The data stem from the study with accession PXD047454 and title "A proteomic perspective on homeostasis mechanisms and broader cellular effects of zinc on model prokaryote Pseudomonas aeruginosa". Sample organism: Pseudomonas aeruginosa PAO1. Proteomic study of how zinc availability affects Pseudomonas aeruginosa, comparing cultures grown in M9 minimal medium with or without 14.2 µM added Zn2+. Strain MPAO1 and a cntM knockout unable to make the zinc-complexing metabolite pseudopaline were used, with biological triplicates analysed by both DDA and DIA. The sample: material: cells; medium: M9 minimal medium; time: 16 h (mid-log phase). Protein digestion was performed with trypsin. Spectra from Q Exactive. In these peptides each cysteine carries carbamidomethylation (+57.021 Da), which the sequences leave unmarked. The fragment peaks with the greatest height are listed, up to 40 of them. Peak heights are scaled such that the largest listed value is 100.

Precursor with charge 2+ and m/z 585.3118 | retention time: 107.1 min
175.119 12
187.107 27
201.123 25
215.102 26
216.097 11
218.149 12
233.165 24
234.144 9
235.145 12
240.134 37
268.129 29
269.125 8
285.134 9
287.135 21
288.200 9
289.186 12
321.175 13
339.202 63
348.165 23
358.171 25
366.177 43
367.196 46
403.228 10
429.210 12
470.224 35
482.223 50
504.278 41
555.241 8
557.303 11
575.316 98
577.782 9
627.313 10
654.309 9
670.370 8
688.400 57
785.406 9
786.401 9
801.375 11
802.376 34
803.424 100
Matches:
1) [Gln->pyro-Glu]-QGVVDIATNAAK | 0.99
Elemental formula: C50H84N14O18
Calculated monoisotopic mass: 1168.6088 Da
Precursor error: +0.2 ppm
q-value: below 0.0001
From protein: 2-isopropylmalate synthase (leuA, Q9HXK5)
Location: 147-158
Taxon: Pseudomonas aeruginosa
Residues the ladder does not order: Q1-V3, A11-K12
Peak labels:
175.119 12 none
187.107 27 int(VD-28)
201.123 25 y2-17
215.102 26 int(VD)
216.097 11 int(TN)
218.149 12 y2
233.165 24 none
234.144 9 none
235.145 12 none
240.134 37 a3
268.129 29 b3
269.125 8 int(ATN-18)
285.134 9 none
287.135 21 int(ATN)
288.200 9 none
289.186 12 y3
321.175 13 none
339.202 63 a4
348.165 23 none
358.171 25 int(ATNA)
366.177 43 none
367.196 46 b4
403.228 10 y4
429.210 12 none
470.224 35 none
482.223 50 b5
504.278 41 y5
555.241 8 none
557.303 11 y6-18
575.316 98 y6
577.782 9 none
627.313 10 none
654.309 9 none
670.370 8 none
688.400 57 y7
785.406 9 y8-18
786.401 9 y8-17
801.375 11 none
802.376 34 none
803.424 100 y8
Another precursor seems to contribute: DLHFAFDSSK (2+), giving 234.144 -> y2; 321.175 -> y3; 366.177 -> b3; 654.309 -> y6; 801.375 -> y7